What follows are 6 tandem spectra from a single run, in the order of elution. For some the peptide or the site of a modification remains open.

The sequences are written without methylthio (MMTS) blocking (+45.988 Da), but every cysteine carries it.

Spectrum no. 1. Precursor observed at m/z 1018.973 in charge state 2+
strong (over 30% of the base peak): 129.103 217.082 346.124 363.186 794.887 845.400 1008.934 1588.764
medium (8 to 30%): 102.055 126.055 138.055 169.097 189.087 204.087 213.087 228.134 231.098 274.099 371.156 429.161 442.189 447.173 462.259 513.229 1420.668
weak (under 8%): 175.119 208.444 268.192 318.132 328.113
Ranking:
- SEETPASDAAVEKEEVKSE selected as M+2 - 90%
Formula: C83H135N21O38; Stretches of unproven order: S1-E2, P5-A6, S7-E15, K17-E19
Annotation: 363.186 (y3) | 462.259 (y4) | 1420.668 (y13) | 1588.764 (y15) | 794.887 (y15^2+) | 845.400 (y16^2+) | 217.082 (b2) | 346.124 (b3) | 447.173 (b4) | 328.113 (b3-18) | 429.161 (b4-18) | 189.087 (a2) | 318.132 (a3) | 169.097 (internal PA) | 213.087 (internal ET-18) | 231.098 (internal ET) | 371.156 (internal PASD) | 442.189 (internal PASDA) | 513.229 (internal PASDAA) | 102.055 (immonium E)

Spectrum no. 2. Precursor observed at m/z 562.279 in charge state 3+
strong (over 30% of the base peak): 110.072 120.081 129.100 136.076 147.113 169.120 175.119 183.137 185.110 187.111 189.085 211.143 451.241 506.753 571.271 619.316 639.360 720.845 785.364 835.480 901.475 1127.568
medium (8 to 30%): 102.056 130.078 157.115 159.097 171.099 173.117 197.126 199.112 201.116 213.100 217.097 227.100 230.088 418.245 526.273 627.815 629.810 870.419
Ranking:
- SEPIMPEPGKDETVR - 90%
Formula: C71H117N19O26S; Species: Gallus gallus; Stretches of unproven order: S1-I4, P6-E7, P8-V14
Annotation: 175.119 (y1) | 901.475 (y8) | 451.241 (y8^2+) | 1127.568 (y10) | 629.810 (y11^2+) | 506.753 (y9-18^2+) | 189.085 (a2) | 102.056 (immonium E)

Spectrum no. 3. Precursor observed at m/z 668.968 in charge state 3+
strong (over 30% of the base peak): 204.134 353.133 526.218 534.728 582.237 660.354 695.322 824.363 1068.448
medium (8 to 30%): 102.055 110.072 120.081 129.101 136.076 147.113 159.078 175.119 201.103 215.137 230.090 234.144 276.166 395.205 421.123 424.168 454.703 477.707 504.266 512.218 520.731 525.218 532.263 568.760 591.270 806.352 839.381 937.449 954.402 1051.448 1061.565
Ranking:
- TGVHHYSGN[+0.9840]NIELGTACGK - 90%
Formula: C83H129N25O29S2; Species: Gallus gallus; Stretches of unproven order: T1-G2, V3-H4, S7-G8, E12-L13
Annotation: 147.113 (y1) | 204.134 (y2) | 353.133 (y3) | 424.168 (y4) | 525.218 (y5) | 582.237 (y6) | 824.363 (y8) | 937.449 (y9) | 159.078 (b2) | 395.205 (b4) | 532.263 (b5) | 695.322 (b6) | 839.381 (b8) | 954.402 (b9) | 477.707 (b9^2+) | 1068.448 (b10) | 534.728 (b10^2+) | 591.270 (b11^2+) | 129.101 (y1-18) | 806.352 (y8-18) | 526.218 (b10-17^2+) | 504.266 (a5) | 102.055 (immonium E) | 110.072 (immonium H) | 136.076 (immonium Y)

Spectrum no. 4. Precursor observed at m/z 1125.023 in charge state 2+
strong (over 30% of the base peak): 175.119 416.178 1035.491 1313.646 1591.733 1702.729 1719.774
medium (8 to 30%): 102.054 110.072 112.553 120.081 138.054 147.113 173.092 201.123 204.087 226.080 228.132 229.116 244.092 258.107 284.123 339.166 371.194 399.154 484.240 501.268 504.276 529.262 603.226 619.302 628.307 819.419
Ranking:
- ATENIQGGAEEISESLDSLER selected as M+1 - 45%
- ATENIQ[+0.9840]GGAEEISESLDSLER - 45%
The extra dalton could be deamidation or an isotope peak.
Species: Gallus gallus
Annotation, taking the likeliest candidate: 175.119 (y1) | 504.276 (y4) | 619.302 (y5) | 819.419 (y7) | 1035.491 (y9) | 1591.733 (y15) | 1719.774 (y16) | 173.092 (b2) | 416.178 (b4) | 529.262 (b5) | 284.123 (b3-18) | 399.154 (b4-17) | 501.268 (a5) | 201.123 (internal IS) | 226.080 (internal EN-18) | 228.132 (internal NI) | 229.116 (internal LD) | 244.092 (internal EN) | 258.107 (internal GAE) | 102.054 (immonium E)

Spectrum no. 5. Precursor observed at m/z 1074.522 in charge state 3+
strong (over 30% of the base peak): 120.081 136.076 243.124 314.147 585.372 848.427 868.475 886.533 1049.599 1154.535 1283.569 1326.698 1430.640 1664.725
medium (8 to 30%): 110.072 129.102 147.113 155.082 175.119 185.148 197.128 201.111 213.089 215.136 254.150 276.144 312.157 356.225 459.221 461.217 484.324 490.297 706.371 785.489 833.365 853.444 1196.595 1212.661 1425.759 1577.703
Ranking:
- NQAFIEMNTEEAANTMVNYYTTVTPVLR selected as M+1 - 75%
- NQAFIEMN[+0.9840]TEEAANTMVNYYTTVTPVLR - 5%
- NQAFIEMNTEEAAN[+0.9840]TMVNYYTTVTPVLR - 5%
The extra dalton could be deamidation or an isotope peak.
Annotation, taking the likeliest candidate: 175.119 (y1) | 484.324 (y4) | 585.372 (y5) | 785.489 (y7) | 886.533 (y8) | 1049.599 (y9) | 1212.661 (y10) | 1326.698 (y11) | 1425.759 (y12) | 314.147 (b3) | 461.217 (b4) | 1664.725 (b15) | 120.081 (immonium F) | 136.076 (immonium Y)

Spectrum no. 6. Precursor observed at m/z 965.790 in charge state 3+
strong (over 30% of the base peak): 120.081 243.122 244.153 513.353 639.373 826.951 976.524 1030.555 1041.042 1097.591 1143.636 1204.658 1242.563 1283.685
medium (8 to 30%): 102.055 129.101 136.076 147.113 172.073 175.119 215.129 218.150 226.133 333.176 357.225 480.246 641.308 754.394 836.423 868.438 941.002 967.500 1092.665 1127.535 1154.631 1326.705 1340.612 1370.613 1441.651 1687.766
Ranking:
- NPNAMLLNVDEELAQDYQNELFDAK selected as M+1 - 99%
Formula: C125H192N32O45S; Species: Gallus gallus; Stretches of unproven order: N1-L6, D10-E12, Y17-Q18, N19-L21
Annotation: 147.113 (y1) | 218.150 (y2) | 333.176 (y3) | 480.246 (y4) | 836.423 (y7) | 1127.535 (y9) | 1242.563 (y10) | 1370.613 (y11) | 1441.651 (y12) | 641.308 (b6) | 754.394 (b7) | 868.438 (b8) | 967.500 (b9) | 1340.612 (b12) | 129.101 (y1-18) | 102.055 (immonium E) | 120.081 (immonium F) | 136.076 (immonium Y)

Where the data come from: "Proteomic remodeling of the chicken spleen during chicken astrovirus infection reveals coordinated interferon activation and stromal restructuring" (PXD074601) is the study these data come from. Sample species: Gallus gallus. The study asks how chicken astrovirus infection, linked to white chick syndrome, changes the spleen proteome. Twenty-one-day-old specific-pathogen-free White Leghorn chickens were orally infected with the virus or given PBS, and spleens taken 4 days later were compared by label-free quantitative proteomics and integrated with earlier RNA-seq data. Conditions of this sample: strain: specific-pathogen-free White Leghorn; material: spleen; time: 4 days post-infection. The digestion used trypsin. Acquisition instrument: Q Exactive.